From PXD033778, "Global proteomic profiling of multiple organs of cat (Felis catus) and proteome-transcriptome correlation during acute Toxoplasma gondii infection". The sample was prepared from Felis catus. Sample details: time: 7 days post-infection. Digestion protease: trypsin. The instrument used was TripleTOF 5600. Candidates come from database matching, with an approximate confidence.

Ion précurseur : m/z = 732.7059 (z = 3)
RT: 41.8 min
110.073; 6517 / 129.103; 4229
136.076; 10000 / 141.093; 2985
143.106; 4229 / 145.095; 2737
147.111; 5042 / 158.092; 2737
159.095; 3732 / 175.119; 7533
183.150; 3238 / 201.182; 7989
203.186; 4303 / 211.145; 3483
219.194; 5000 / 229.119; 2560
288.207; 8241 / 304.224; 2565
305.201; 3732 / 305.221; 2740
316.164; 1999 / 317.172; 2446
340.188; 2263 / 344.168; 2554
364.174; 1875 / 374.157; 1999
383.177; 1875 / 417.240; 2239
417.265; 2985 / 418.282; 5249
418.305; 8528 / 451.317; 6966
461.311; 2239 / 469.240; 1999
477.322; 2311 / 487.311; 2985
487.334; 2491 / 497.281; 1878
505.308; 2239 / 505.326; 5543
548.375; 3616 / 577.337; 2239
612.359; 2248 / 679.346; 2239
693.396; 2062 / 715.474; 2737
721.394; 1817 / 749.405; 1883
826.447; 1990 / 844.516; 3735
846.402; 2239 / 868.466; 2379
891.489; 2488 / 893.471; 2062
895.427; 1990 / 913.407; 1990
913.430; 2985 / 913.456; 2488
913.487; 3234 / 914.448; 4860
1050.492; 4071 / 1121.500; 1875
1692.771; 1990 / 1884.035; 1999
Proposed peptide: [iTRAQ8plex]-LSPLEAC[Carbamidomethyl]AHSFFDELR [confident, 99%]
Mods: an iTRAQ 8-plex tag on the N-terminus and carbamidomethylation on C7
Chemical formula: C91[13C]7H150N25[15N]O29S
Monoisotopic mass: 2195.0988 Da
Mass error: -1.3 ppm
Explained intensity: 31%
Taxon: Felis catus
Precursor neutral mass: 2195.096 Da
Ion assignments: 418.305 is b(1) | 288.207 is y(2) | 175.119 is y(1) | 110.073 is Imm-H | 505.326 is b(2) | 1050.492 is y(8) | 844.516 is b(5) | 487.311 is b(2)-18 | 913.430 is y(7) | 158.092 is y(1)-17 | 715.474 is b(4) | 340.188 is int(PLE) | 417.240 is y(3) | 679.346 is y(5) | 846.402 is y(14)^2+ | 895.427 is y(7)-18